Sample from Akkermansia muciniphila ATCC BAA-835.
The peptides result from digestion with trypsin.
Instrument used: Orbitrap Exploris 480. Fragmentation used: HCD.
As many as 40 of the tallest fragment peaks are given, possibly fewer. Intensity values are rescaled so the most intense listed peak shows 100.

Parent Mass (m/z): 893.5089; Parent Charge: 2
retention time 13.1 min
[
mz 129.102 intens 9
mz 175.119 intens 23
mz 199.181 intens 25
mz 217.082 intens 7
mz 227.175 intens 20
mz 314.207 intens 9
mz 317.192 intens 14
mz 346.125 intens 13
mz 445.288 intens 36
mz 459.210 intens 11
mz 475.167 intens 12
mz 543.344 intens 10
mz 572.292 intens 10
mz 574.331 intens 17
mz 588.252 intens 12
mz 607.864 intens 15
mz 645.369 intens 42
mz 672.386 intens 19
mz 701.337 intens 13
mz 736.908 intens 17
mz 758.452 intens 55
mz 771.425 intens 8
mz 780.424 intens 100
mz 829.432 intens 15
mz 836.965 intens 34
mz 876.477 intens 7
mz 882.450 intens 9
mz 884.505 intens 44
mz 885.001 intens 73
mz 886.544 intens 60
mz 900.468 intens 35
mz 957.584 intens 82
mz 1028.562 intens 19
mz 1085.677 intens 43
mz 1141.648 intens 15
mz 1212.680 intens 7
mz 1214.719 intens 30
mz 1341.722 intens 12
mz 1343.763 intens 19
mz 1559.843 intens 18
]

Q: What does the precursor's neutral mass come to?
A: It comes to 1785.003 Da, via (m/z − 1.00728) × 2.

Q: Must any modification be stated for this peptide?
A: No.

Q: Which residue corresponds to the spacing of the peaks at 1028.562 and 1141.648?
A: Observed 113.086, residue mass 113.084, matched to leucine or isoleucine (L/I).

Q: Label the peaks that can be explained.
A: 175.12 = y1+, 317.19 = y3+, 445.29 = y4+, 574.33 = y5+, 645.37 = y6+, 758.45 = y7+, 886.54 = y8+, 957.58 = y9+, 1085.68 = y10+, 543.34 = y10++, 1214.72 = y11+, 607.86 = y11++, 1343.76 = y12+, 672.39 = y12++, 736.91 = y13++, 1559.84 = y14+, 780.42 = y14++, 836.97 = y15++, 227.18 = b2+, 314.21 = b3+, 572.29 = b5+, 701.34 = b6+, 829.43 = b7+, 900.47 = b8+, 1028.56 = b9+, 1141.65 = b10+, 1212.68 = b11+, 1341.72 = b12+, 771.43 = y14-H2O++, 882.45 = b8-H2O+, 199.18 = a2+, 884.51 = precursor-H2O++, 885.00 = precursor-NH3++, 217.08 = internal-SE, 346.13 = internal-SEE, 459.21 = internal-LSEE, 475.17 = internal-SEEE

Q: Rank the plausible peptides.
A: ILSEEEKAKLAEKAAR
Confidence: 99%

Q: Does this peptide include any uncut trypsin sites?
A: Count: 3. Location: after K7, K9 and K13.

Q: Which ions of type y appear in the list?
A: y1, y3, y4, y5, y6, y7, y8, y9, y10, y11, y12, y13, y14 and y15.

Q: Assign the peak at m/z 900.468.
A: m/z 900.468 = b8+; the first 8 residues (ILSEEEKA), charge 1+.

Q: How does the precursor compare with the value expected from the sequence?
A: The deviation from the calculated m/z of 893.5071 is +2.0 ppm.